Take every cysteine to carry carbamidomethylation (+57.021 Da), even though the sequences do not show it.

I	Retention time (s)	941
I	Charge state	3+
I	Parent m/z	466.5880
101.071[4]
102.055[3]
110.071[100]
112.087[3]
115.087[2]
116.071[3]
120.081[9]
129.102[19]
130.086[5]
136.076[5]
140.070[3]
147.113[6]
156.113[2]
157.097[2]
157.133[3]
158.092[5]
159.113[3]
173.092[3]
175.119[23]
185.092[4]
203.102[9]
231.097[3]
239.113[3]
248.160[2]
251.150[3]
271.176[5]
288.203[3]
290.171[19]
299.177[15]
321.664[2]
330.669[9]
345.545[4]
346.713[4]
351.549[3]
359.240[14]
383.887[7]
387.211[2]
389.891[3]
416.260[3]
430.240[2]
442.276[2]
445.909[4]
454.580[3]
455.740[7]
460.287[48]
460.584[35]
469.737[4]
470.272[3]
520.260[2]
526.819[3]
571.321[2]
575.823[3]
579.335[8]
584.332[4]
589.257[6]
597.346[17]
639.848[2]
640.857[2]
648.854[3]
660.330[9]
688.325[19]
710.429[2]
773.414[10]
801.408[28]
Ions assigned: 175.119 (y1+ +R), 288.203 (y2+ +L), 359.240 (y3+ +A), 460.287 (y4+ +T), 597.346 (y5+ +H), 299.177 (y5++), 710.429 (y6+ +L), 526.819 (y9++ +RSV), 351.549 (y9+++), 584.332 (y10++ +D), 389.891 (y10+++), 648.854 (y11++ +E), 231.097 (b2+ +TE), 589.257 (b5+ +DRS), 688.325 (b6+ +V), 801.408 (b7+ +L), 469.737 (b8++ +H), 520.260 (b9++ +T), 158.092 (y1-NH3+), 271.176 (y2-NH3+), 442.276 (y4-H2O+), 579.335 (y5-H2O+), 290.171 (y5-H2O++), 346.713 (y6-H2O++), 575.823 (y10-NH3++), 639.848 (y11-H2O++), 203.102 (a2+), 660.330 (a6+), 773.414 (a7+), 460.584 (p-H2O+++), 173.092 (TA internal), 239.113 (HT internal), 251.150 (LH internal), 102.055 (imm E), 110.071 (imm H), 112.087 (imm R-NH3)
Putative peptide: TEDRSVLHTALR - 99%
Modified residues: none
Elemental formula: C58H100N20O20
Theoretical neutral mass: 1396.7423 Da
Error: -0.1 ppm
Cleavages seen: 10 of 11
From protein: Glucose-6-phosphate isomerase (pgi, B6ELK8)
Location: 92-103
Order taken from the database: R4-S5

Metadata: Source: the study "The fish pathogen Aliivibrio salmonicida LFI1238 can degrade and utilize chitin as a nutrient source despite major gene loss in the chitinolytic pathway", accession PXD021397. Organism(s): Aliivibrio salmonicida LFI1238. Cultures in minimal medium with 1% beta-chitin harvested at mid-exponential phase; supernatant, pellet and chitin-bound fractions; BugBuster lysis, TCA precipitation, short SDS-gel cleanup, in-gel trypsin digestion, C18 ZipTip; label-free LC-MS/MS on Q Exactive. Conditions of this sample: strain: LFI1238; medium: minimal medium with 1% beta-chitin as sole carbon source; time: mid-exponential phase. Digestion enzyme: trypsin. The spectra come from Q Exactive, and fragmentation was by HCD.